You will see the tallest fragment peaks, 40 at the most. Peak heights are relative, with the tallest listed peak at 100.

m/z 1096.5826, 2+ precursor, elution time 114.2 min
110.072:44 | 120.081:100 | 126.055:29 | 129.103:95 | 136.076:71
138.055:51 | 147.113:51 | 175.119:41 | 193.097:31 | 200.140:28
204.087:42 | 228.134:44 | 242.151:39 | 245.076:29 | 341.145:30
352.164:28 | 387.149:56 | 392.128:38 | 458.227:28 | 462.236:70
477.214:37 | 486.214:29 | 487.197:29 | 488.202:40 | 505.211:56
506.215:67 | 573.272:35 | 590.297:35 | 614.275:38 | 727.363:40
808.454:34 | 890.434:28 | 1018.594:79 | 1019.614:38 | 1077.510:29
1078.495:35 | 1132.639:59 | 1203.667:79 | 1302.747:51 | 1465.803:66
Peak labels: 147.113 = y1 | 808.454 = y7 | 1018.594 = y9 | 1132.639 = y10 | 1203.667 = y11 | 1302.747 = y12 | 1465.803 = y13 | 387.149 = b4 | 486.214 = b5 | 614.275 = b6 | 727.363 = b7 | 890.434 = b8 | 129.103 = y1-H2O | 458.227 = a5 | 462.236 = int. INAY | 136.076 = Imm-Y
Ranked matches: {"AAEDVQLYVANPINAYTLVK": 0.99}
Chemical formula: C100H158N24O31; Calculated monoisotopic mass: 2191.1525 Da; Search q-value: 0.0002; Neutral mass: 2191.151 Da; Order not shown by the fragments: A1-D4, P12-I13, N14-V19

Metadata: The sample analysed here came from Tenebrio molitor. Experimental condition: material: ovary; time: 1 days post-eclosion. Protease: trypsin. Acquisition: HCD on Q Exactive HF.